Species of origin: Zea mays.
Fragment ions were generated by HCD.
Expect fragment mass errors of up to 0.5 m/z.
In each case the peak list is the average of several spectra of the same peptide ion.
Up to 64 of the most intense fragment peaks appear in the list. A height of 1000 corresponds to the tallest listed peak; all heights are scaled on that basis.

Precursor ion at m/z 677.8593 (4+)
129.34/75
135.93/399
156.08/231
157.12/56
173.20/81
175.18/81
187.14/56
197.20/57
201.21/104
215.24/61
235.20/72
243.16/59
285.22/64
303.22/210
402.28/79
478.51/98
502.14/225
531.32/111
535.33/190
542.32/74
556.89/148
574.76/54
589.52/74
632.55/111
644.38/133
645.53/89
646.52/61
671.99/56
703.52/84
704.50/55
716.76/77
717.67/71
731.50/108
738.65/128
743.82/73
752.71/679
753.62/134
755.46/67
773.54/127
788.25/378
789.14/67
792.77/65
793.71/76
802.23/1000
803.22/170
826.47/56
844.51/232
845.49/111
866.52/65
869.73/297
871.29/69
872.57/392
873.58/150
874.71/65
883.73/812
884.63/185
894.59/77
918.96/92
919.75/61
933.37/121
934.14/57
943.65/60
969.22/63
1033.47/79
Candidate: RGELTLSDHRPVAAVYVAEIEVFH (99%)
Formula: C122H190N34O36; Order not shown by the fragments: R1-D8, H9-A13
Peak assignments:
156.08  y1
197.20  b2-NH3
285.22  y2-H2O
303.22  y2
402.28  y3
478.51  b13+++
502.14  b14+++
531.32  y4
535.33  b15+++
644.38  y5
752.71  b14++
755.46  y6-H2O
773.54  y6
802.23  b15++
826.47  y7-H2O
844.51  y7
845.49  y7 isotope
872.57  b8
873.58  b8 isotope
883.73  b16++
918.96  y16++
933.37  b17++
943.65  y8